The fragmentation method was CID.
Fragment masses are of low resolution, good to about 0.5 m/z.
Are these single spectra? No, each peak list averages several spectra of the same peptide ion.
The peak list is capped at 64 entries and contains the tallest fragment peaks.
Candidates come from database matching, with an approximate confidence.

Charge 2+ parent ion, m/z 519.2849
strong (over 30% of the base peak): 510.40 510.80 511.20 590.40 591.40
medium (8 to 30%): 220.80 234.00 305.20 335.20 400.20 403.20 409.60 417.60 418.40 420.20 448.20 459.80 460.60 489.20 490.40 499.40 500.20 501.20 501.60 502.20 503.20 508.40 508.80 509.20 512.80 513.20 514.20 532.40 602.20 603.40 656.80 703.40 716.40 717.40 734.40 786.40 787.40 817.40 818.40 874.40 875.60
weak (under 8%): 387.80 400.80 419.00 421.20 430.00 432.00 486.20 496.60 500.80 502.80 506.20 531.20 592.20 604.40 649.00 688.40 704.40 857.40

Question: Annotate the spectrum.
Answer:
ion	m/z
y2 +SK	234.00
y3 +A	305.20
y5 +AL	489.20
y6 +T	590.40
y7 +L	703.40
y8 +N	817.40
b3 +YGN	335.20
b4 +L	448.20
y9-NH3	857.40
b4-H2O	430.00
b5-H2O	531.20
b6-H2O	602.20
b7-NH3	716.40
b8-H2O	786.40
b8-NH3	787.40
a4	420.20
y4-H2O or y8-H2O++	400.20
y9 or b9-NH3	874.40
precursor-H2O++	510.40
y5 13C	490.40
y6 13C	591.40
y7 13C	704.40
y8 13C	818.40

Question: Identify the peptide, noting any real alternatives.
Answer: YGNLTALASK (prob. 0.99)

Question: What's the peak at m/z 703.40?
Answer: It is y7 at m/z 703.40: the last 7 residues (LTALASK), charge 1+.